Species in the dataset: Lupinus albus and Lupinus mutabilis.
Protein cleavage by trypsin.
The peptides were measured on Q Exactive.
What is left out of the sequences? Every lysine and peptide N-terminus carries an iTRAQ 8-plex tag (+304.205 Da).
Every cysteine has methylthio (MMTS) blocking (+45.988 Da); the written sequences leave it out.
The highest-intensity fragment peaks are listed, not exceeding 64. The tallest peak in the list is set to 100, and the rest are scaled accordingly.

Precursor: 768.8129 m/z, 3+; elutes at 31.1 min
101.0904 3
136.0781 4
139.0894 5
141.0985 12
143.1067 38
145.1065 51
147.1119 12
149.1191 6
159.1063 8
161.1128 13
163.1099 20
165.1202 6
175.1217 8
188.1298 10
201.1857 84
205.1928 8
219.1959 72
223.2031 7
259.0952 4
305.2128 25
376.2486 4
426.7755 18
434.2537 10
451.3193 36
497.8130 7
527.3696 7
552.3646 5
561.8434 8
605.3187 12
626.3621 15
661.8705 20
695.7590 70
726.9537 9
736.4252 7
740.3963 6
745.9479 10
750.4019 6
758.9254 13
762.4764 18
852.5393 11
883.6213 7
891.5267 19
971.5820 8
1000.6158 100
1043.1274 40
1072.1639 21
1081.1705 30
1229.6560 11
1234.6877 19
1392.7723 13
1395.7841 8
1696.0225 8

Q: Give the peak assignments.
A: cleaved tag 305.2128, b2 2+ 426.7755, y1 451.3193, b4 2+ 497.8130, y4 2+ 527.3696, b5 2+ 561.8434, b6 2+ 626.3621, y8 2+ 726.9537, b2 852.5393, y2 883.6213, b6-NH3 1234.6877

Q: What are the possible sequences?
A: KDAAQEAVKK
Confidence: very strong

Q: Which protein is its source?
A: Large ribosomal subunit protein eL24 (Lalb_Chr25g0288741, A0A6A4NFG0, Lupinus albus), residues 122 to 131; number of other genes with the same peptide: 8.

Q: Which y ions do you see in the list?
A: y1, y2, y4 and y8.

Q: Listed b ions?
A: b2, b4, b5 and b6.

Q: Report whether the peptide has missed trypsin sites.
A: 2, located after K1 and K9.